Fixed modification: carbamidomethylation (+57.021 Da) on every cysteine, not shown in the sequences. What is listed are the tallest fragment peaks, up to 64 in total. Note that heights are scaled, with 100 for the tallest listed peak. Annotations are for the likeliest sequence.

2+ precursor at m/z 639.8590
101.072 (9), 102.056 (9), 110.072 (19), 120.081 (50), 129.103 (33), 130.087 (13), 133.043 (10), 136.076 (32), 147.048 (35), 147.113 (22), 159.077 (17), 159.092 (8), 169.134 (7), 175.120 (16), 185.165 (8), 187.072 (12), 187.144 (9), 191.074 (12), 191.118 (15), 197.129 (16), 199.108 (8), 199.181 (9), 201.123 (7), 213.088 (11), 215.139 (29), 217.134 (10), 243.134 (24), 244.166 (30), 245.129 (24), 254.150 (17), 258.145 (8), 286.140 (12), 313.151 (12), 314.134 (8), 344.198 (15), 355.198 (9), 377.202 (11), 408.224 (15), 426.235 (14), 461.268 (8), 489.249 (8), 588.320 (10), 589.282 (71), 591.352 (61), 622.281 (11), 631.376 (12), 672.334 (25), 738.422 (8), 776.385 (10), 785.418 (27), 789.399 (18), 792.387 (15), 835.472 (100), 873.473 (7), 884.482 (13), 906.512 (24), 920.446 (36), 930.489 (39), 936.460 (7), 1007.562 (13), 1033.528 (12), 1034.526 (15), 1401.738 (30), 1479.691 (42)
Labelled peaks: 147.113 (y1 +K) | 591.352 (y5) | 738.422 (y6 +F) | 835.472 (y7 +P) | 906.512 (y8 +A) | 1007.562 (y9 +T) | 159.077 (b2 +GT) | 785.418 (b8) | 129.103 (y1-H2O) | 130.087 (y1-NH3) | 254.150 (b3-H2O) | 355.198 (b4-H2O) | 426.235 (b5-H2O) | 244.166 (a3) | 344.198 (int. PFV) | 489.249 (int. PFPF) | 588.320 (int. PFPFV) | 120.081 (imm(F))
What it could be: {"GTLTAPFPFVTK": 0.99}
Molecular formula: C62H95N13O16; Monoisotopic mass: 1277.7020 Da; Bonds covered: 8 of 11; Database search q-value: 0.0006

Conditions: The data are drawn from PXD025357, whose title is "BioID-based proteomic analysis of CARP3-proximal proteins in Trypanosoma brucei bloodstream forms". Sample source (organism): Trypanosoma brucei. Recorded for this sample: material: cells; time: bloodstream form. Digest: trypsin. MS instrument: Q Exactive. The software merged each recognised isotope cluster into one peak at charge 1.